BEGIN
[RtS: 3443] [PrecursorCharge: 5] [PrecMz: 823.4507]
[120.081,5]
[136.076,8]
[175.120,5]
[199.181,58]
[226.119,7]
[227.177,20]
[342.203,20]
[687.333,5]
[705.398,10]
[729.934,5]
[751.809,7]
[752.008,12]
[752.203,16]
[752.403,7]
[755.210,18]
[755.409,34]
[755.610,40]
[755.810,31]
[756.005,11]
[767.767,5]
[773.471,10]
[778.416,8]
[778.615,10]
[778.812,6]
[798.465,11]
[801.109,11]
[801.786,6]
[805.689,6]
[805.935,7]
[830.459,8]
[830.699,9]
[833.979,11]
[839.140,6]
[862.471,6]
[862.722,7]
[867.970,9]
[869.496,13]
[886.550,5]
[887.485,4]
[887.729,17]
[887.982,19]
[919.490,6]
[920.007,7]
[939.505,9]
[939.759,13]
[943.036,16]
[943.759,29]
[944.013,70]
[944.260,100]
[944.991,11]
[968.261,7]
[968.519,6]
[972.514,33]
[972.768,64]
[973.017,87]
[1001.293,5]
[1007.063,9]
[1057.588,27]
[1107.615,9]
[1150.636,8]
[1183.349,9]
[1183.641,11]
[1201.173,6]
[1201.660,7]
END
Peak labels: y1 175.120; y12^2 729.934; y13^2 798.465; y14^2 833.979; y15^2 869.496; y16^2 943.036; y17^2 1007.063; y18^2 1057.588; y18^3 705.398; y20^2 1150.636; y21^2 1201.173; y21^3 801.109; y33^5 755.210; b2 227.177; b3 342.203; b7-H2O 778.416; a2 199.181; imm F 120.081; y33^5 13C 755.409; y33^5 13C2 755.610; y33^5 13C3 755.810
First choice: LIDPQTQVSRANFELTSVTQFAAHQENKRLVGFVIR (prob. 0.90)
Elemental formula: C183H294N54O54
Monoisotopic mass: 4112.1919 Da
Precursor error: +6.1 ppm
Bonds covered: 12 of 35
Organism: Homo sapiens
Precursor neutral mass: 4112.217 Da

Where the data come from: Sample: Homo sapiens. Proteolysis: trypsin. Precursor fragmentation: HCD.